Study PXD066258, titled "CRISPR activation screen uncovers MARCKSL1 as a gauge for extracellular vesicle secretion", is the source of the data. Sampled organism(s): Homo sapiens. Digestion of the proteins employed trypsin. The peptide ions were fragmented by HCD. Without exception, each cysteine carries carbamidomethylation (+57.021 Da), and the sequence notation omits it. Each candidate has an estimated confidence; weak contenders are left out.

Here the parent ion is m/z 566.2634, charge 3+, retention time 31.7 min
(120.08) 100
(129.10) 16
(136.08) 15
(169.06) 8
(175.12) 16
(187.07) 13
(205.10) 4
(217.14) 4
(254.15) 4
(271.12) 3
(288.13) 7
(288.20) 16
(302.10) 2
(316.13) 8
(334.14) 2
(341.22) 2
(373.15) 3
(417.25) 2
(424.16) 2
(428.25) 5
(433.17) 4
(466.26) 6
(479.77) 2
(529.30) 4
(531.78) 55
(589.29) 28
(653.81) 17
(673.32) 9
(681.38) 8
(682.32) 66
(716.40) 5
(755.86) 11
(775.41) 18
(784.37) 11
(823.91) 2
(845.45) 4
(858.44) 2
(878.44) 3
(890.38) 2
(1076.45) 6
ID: EGFGEDMRPFNELR, probability 0.99
Calculated monoisotopic mass: 1695.7675 Da
Matched intensity: 79%
Organism: Homo sapiens
Residues whose order the peaks leave open: P9-E12
Assigned peaks: {"immonium F": 120.08, "y11++": 682.32, "y8++": 531.78, "y9++": 589.29, "y6": 775.41, "y10++": 653.81, "y2": 288.20, "y1": 175.12, "b2": 187.07, "y12++": 755.86, "y13++": 784.37, "y11-H2O++": 673.32, "b2-H2O": 169.06, "b3-H2O": 316.13, "y7++": 466.26, "internal-GF": 205.10, "b4-H2O": 373.15, "internal-GED": 302.10, "b3": 334.14}